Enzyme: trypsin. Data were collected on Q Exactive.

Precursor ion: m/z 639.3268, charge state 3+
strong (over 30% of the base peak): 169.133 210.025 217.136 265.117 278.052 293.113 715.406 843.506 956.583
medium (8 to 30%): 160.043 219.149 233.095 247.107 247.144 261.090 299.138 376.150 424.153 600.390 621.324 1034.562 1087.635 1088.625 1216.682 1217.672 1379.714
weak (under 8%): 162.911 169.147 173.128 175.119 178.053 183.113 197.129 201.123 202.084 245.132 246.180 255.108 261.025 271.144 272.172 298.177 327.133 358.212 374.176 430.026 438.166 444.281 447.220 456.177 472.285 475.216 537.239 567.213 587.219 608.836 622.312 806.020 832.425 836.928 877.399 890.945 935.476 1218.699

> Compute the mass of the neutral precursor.
First m/z − 1.00728, then × 3: 1914.959 Da.

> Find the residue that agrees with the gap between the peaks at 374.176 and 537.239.
The interval measures 163.063 and matches tyrosine (Y), residue mass 163.063.

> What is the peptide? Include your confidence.
* LMEYYEMLKDRPSIK (prob. 99%)

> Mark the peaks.
843.506: y_7, 217.136: a_2, 956.583: y_8, 715.406: y_6, 600.390: y_5, 1216.682: y_10, 1379.714: y_11, 1087.635: y_9, 424.153: int MEY, 438.166: int EYY-H2O, 456.177: int EYY, 245.132: b_2, 444.281: y_4, 608.836: y_10^2+, 587.219: int MEYY, 537.239: b_4, 374.176: b_3, 298.177: int PSI, 358.212: y_6^2+